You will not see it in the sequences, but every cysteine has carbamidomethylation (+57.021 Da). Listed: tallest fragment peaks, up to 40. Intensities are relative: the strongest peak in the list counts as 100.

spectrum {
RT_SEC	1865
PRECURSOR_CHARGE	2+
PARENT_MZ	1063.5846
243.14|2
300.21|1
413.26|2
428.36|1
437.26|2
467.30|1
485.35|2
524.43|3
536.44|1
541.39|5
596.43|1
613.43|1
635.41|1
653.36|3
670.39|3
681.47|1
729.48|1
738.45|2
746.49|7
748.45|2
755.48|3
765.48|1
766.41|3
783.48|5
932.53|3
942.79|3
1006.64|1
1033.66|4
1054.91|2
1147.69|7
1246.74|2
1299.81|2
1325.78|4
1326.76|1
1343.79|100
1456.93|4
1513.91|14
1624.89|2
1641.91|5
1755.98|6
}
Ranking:
1. IEKNQGIPVNTGEPIVVYR [99%]
Mods: none
Molecular formula: C95H156N26O29
Precursor mass error: +0.7 ppm
Backbone bonds with an ion: 12 of 18
Observed mass: 2125.155 Da
Residues the ladder does not order: I1-E2, P8-V9, G12-E13, P14-I15, V17-R19
What each peak is: y3 = 437.26, y4 = 536.44, y6 = 746.49, y8 = 932.53, y9 = 1033.66, y10 = 1147.69, y12 = 1343.79, y13 = 1456.93, y14 = 1513.91, y15 = 1641.91, y16 = 1755.98, y17^2+ = 942.79, b2 = 243.14, b4 = 485.35, b5 = 613.43, b6 = 670.39, b7 = 783.48, y12-H2O = 1325.78, y15-NH3 = 1624.89, b4-H2O = 467.30, b5-NH3 = 596.43, b6-NH3 = 653.36, b7-H2O = 765.48, b7-NH3 = 766.41, a7 = 755.48

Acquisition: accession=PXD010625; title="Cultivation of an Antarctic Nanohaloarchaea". Sample conditions: run type: fraction series; organism: Candidatus Nanohaloarchaeum antarcticus with Halorubrum lacusprofundi (enrichment co-culture); material: cells (whole cell protein extract); extract: SDS-PAGE gel slice, in-gel trypsin digest; fraction: gel slice 95-175 kDa. Protein digestion was performed with trypsin. The instrument was Orbitrap Fusion Lumos. Fragment tolerance: 0.5 m/z.